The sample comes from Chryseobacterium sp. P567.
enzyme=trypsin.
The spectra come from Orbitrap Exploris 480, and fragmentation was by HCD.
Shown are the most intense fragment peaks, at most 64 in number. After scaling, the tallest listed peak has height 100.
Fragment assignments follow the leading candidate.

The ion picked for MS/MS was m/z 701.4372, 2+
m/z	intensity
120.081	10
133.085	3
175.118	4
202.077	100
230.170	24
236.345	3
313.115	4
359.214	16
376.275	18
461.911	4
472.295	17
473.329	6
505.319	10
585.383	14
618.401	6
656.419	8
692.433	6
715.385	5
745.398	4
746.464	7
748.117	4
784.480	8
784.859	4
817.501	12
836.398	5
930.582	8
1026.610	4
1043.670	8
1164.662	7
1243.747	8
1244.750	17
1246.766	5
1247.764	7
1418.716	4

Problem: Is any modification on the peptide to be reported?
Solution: Yes; a TMT 6/10/11-plex tag on the N-terminus and a TMT 6/10/11-plex tag on K8.

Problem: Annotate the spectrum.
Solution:
376.275: y1 +K(tmt)
505.319: y2 +E
618.401: y3 +L
746.464: y4 +Q
817.501: y5 +A
930.582: y6 +I
1043.670: y7 +I
359.214: b1 +(tmt)-E
472.295: b2 +I
585.383: b3 +I
656.419: b4 +A
784.480: b5 +Q
1026.610: b7 +LE
692.433: prec-H2O²⁺
230.170: tag ion

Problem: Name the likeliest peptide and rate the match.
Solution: (tmt)-EIIAQLEK(tmt)
Conf.: secure, 99%
Close rivals: -

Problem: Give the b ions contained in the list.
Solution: b1, b2, b3, b4, b5 and b7.